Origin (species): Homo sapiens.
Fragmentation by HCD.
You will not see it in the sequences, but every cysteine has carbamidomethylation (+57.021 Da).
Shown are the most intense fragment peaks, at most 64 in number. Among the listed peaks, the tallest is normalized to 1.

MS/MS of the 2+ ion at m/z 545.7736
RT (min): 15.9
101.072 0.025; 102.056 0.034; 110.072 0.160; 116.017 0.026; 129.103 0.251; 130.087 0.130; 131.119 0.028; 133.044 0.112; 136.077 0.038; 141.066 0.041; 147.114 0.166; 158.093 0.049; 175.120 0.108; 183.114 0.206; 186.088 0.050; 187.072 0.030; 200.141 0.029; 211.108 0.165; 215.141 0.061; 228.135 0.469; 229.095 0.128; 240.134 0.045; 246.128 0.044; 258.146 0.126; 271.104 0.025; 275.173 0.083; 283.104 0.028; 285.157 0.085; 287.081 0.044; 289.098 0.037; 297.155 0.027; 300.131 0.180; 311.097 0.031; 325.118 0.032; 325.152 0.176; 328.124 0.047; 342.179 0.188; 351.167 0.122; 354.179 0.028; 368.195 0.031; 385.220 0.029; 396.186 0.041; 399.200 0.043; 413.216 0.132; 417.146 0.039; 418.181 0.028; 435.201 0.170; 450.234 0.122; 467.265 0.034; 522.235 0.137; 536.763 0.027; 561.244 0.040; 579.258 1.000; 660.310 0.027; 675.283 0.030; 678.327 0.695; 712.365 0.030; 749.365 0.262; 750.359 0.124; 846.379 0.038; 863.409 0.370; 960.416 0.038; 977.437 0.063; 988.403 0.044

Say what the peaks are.
147.114 y1+, 275.173 y2+, 435.201 y3+, 522.235 y4+, 579.258 y5+, 678.327 y6+, 749.365 y7+, 863.409 y8+, 228.135 b2+, 342.179 b3+, 413.216 b4+, 129.103 y1-H2O+, 130.087 y1-NH3+, 258.146 y2-NH3+, 418.181 y3-NH3+, 561.244 y5-H2O+, 660.310 y6-H2O+, 846.379 y8-NH3+, 211.108 b2-NH3+, 325.152 b3-NH3+, 396.186 b4-NH3+, 200.141 a2+, 385.220 a4+, 536.763 precursor-H2O++, 158.093 int NA-CO, 186.088 int NA, 229.095 int NN, 285.157 int NAV, 289.098 int CQ, 300.131 int NNA, 399.200 int NNAV, 101.072 imm. Q, 133.044 imm. C(cam)

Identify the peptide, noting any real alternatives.
- LNNAVGSCQK (confident, 99%)

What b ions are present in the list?
b2, b3 and b4.